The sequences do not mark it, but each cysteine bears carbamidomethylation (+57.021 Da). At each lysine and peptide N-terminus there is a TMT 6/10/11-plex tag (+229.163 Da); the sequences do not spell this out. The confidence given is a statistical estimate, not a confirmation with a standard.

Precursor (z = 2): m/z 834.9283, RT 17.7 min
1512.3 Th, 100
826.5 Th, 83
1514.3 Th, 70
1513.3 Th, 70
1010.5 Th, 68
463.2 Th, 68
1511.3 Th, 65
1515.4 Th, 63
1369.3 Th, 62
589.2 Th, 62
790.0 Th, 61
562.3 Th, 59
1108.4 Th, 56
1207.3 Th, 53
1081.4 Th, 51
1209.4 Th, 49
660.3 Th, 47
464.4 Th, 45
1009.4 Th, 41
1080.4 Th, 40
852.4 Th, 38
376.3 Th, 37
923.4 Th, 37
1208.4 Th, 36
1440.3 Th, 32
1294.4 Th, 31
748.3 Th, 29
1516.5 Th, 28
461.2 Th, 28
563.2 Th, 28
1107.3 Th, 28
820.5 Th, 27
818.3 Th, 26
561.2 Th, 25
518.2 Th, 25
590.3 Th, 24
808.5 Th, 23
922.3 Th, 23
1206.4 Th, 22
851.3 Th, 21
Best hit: ACGAASACEVSK (confident)
Mods: only the fixed ones
Monoisotopic mass: 1667.8377 Da
Precursor error: +2.6 ppm
Matched intensity: 34%
Cleavages seen: 9 of 11
Organism: Mus musculus
Measured neutral mass: 1667.842 Da
Residues whose order the peaks leave open: A1-C2, C8-E9
Annotated peaks: y1+ 376.3, b2+ 461.2, y2+ 463.2, b3+ 518.2, a4+ 561.2, y3+ 562.3, y3+ isotope 563.2, b4+ 589.2, b4+ isotope 590.3, b5+ 660.3, b7+ 818.3, y5+ 851.3, y6+ 922.3, y7+ 1009.4, y8+ 1080.4, b9+ 1107.3, b10+ 1206.4

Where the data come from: Organisms in this study: Homo sapiens and Mus musculus. Sample details: material: hippocampus; tmt channels: Ubqln2 knockout and wild type littermates mixed; method: TMT10-plex SPS-MS3, Orbitrap Fusion; fraction: 1. Digestion protease: trypsin. Fragmentation type: CID. Fragments were measured at unit resolution, so match them within 0.5 m/z.